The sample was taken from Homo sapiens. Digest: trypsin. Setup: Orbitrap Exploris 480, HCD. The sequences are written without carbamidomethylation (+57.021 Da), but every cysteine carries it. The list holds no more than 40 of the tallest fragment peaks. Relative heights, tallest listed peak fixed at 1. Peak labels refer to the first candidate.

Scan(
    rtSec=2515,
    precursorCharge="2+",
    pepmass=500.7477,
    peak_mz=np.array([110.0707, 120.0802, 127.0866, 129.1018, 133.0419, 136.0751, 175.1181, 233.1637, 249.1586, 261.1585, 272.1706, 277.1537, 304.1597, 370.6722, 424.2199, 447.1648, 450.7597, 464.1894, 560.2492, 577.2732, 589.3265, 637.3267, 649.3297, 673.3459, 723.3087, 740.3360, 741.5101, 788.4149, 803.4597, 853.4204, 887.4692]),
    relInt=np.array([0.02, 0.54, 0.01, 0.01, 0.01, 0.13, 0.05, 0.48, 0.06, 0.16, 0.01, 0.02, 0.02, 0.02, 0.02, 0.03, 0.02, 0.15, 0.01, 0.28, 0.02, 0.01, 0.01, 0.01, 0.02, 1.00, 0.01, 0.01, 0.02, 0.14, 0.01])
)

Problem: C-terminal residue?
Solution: Arginine, R.

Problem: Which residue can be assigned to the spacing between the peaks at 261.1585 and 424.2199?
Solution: Between the peaks lies a gap of 163.0614, matching tyrosine (Y), for which the residue mass is 163.0633.

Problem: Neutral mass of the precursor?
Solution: 999.481 Da, calculated as (m/z − 1.00728) × 2.

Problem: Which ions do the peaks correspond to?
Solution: {"120.0802": "immonium F", "133.0419": "immonium C(cam)", "136.0751": "immonium Y", "175.1181": "y1", "233.1637": "a2", "249.1586": "LY-CO internal", "261.1585": "b2", "277.1537": "LY internal", "304.1597": "y2", "370.6722": "y5++", "424.2199": "b3", "447.1648": "y3-NH3", "464.1894": "y3", "560.2492": "y4-NH3", "577.2732": "y4", "723.3087": "y5-NH3", "740.3360": "y5", "853.4204": "y6"}

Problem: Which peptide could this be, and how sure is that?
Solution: FLYLCER
Match confidence: 99%